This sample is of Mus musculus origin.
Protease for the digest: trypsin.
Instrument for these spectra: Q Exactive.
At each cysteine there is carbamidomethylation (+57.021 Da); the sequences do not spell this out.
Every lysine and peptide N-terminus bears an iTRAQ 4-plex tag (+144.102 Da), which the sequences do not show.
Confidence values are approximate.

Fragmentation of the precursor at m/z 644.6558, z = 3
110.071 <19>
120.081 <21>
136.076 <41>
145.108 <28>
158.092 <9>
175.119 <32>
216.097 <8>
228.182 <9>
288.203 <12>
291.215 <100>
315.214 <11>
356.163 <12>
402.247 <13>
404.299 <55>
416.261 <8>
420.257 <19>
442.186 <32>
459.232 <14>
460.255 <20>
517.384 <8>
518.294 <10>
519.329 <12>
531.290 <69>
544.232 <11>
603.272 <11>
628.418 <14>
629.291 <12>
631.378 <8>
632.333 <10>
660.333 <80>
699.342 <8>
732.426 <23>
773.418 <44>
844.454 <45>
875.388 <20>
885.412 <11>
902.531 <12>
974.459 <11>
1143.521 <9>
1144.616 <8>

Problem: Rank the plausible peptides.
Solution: EANHDGDFGITLTELR, confident, 99%

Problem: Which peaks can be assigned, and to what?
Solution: 110.071 -> immonium H; 120.081 -> immonium F; 145.108 -> cleaved tag; 158.092 -> y1-NH3+; 175.119 -> y1+; 288.203 -> y2+; 356.163 -> b5++; 442.186 -> b7++; 459.232 -> b3+; 518.294 -> y4+; 544.232 -> b9++; 631.378 -> y5+; 660.333 -> y12-NH3++; 732.426 -> y6+; 902.531 -> y8+

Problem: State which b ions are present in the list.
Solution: b3, b5, b7 and b9.

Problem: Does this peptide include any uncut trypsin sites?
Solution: No.